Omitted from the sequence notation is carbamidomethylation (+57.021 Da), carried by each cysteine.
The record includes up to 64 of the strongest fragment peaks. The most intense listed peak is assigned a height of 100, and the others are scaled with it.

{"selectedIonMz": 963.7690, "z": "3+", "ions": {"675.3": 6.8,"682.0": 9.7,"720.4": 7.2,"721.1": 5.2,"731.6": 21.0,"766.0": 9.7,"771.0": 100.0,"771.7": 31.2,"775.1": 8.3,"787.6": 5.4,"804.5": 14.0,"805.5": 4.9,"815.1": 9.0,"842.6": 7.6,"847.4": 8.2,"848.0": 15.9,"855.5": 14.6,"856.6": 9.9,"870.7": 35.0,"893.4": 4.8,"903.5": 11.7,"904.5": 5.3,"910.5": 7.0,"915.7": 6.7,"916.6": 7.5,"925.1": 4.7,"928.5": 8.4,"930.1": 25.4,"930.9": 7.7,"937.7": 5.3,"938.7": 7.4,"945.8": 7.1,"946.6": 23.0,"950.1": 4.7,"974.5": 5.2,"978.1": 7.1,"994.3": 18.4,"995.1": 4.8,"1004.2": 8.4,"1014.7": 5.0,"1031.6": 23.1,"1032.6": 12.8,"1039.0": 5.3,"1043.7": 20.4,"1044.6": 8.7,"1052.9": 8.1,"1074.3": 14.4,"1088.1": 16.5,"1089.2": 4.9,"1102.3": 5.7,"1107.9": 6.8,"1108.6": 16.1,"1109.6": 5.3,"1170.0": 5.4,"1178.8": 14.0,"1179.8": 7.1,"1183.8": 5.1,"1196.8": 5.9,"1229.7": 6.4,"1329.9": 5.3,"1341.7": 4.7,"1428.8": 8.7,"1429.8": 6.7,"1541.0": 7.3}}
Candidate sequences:
#1 DSYASYVGHHNMVSYFGAVENESIGR: firm, 99%
Mods: none; Cleavages seen: 13 of 25; Measured neutral mass: 2888.285 Da; Stretches of unproven order: D1-S5, G8-M12, E20-E22, S23-I24, G25-R26
Identified fragments:
930.1: b16^2+
1031.6: y10
946.6: y17-H2O^2+
731.6: b13^2+
1043.7: b19^2+ or y19-H2O^2+
994.3: b18^2+
1178.8: y11
804.5: y7
1032.6: y10 13C
903.5: y8
682.0: b12^2+
766.0: b14-H2O^2+
1428.8: y13
775.1: b14^2+
847.4: b15-H2O^2+
1052.9: y19^2+
1179.8: y11 13C
1429.8: y13 13C
1229.7: b22^2+
1102.3: y20^2+
904.5: y8 13C
1329.9: b24^2+
974.5: y9
1183.8: y21^2+
805.5: y7 13C
1341.7: y12

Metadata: The sample analysed here came from Chlamydomonas reinhardtii. Recorded for this sample: run type: fraction series; strain: UTEX 2337 (cell wall-less); material: whole cells; extract: nuclear extract (CelLytic PN kit); method: size exclusion fractionation (BioSep-SEC-s4000), Orbitrap Fusion; fraction: 27. Proteins were digested with trypsin. The fragment scans are low resolution (about ±0.5 m/z).